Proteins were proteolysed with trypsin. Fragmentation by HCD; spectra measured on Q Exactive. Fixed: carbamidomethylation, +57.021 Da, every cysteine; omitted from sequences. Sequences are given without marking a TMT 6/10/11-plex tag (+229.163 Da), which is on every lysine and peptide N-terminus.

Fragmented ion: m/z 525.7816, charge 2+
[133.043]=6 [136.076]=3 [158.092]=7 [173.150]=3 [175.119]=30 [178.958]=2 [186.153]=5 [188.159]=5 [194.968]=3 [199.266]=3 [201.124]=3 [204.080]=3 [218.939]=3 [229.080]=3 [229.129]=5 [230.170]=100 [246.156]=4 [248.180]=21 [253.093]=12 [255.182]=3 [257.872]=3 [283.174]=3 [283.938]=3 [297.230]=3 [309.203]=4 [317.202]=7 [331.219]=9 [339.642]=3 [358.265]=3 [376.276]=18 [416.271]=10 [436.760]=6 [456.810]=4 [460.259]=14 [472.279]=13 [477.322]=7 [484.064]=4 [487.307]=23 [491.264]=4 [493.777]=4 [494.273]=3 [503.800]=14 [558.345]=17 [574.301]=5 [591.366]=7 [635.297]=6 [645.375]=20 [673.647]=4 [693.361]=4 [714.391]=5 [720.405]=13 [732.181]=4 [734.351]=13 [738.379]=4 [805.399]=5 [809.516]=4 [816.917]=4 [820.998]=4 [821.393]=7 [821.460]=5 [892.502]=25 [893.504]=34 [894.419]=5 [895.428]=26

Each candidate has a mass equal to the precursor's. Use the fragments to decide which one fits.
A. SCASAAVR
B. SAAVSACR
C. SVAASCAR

Which one? C, SVAASCAR. Matching b and y ions: 4 for A, 5 for B and 9 for C.

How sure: 0.99
Ions assigned: 230.170 = cleaved tag | 175.119 = y1 | 487.307 = b3 | 645.375 = b5 | 558.345 = b4 | 416.271 = b2 | 317.202 = b1 | 158.092 = y1-17 | 635.297 = y6 | 133.043 = imm. C(cam) | 805.399 = b6 | 229.129 = y2-17 | 246.156 = y2